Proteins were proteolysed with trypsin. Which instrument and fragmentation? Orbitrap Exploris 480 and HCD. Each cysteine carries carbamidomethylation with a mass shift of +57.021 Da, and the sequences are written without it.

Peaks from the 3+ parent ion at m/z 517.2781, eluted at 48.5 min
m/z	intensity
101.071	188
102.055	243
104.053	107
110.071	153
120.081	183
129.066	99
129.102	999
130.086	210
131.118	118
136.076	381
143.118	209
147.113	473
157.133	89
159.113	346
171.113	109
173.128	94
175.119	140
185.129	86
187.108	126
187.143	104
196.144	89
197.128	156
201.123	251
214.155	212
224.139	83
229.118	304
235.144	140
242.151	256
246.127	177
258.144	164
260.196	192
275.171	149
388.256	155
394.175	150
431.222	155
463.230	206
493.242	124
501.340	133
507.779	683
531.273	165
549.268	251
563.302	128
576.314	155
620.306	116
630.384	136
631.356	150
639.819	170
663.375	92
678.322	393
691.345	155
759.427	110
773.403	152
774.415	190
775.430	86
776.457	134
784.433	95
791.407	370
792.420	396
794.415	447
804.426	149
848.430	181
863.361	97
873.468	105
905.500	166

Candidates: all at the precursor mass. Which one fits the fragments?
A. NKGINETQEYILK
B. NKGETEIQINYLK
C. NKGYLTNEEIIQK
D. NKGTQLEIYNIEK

Best fit: C
Matches among the b and y ions: 3 for A, 2 for B, 10 for C and 1 for D.

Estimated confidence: very high, 99%
Labelled peaks: [(147.113, "y1"), (275.171, "y2"), (388.256, "y3"), (501.340, "y4"), (630.384, "y5"), (759.427, "y6"), (873.468, "y7"), (463.230, "b4"), (576.314, "b5"), (791.407, "b7"), (129.102, "y1-18"), (130.086, "y1-17"), (258.144, "y2-17"), (773.403, "b7-18"), (101.071, "imm. Q"), (102.055, "imm. E"), (136.076, "imm. Y")]